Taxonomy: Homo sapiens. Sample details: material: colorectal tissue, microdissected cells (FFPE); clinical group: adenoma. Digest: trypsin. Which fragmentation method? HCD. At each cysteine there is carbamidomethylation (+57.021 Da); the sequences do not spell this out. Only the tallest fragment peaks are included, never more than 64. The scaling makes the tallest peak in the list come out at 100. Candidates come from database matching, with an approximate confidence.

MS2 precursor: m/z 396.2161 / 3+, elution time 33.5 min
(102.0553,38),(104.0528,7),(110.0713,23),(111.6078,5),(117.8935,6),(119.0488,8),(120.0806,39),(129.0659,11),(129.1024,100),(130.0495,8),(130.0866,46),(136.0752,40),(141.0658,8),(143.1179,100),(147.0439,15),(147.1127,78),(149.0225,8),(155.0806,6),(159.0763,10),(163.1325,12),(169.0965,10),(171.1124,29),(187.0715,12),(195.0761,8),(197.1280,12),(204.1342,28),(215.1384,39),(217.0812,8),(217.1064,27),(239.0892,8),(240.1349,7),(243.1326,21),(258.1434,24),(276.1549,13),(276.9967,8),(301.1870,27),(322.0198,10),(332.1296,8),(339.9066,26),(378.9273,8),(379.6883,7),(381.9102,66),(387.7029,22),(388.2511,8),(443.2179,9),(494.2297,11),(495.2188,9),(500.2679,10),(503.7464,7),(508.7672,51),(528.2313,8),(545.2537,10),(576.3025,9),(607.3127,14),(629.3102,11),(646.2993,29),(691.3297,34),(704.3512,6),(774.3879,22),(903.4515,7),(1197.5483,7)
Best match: AVLEKTDEPGK, 0.99
Theoretical neutral mass: 1185.6241 Da
Intensity explained: 46%
Bond coverage: 8 of 10
Organism: Homo sapiens
Observed mass: 1185.626 Da
Stretches of unproven order: A1-V2, D7-E8
Explained peaks:
y(1)	147.1127
y(2)	204.1342
y(3)	301.1870
y(5)	545.2537
y(6)	646.2993
y(7)^2	387.7029
y(8)	903.4515
y(9)^2	508.7672
b(2)	171.1124
y(1)-18	129.1024
y(1)-17	130.0866
y(5)-17	528.2313
y(8)-18^2	443.2179
a(2)	143.1179
Imm-E	102.0553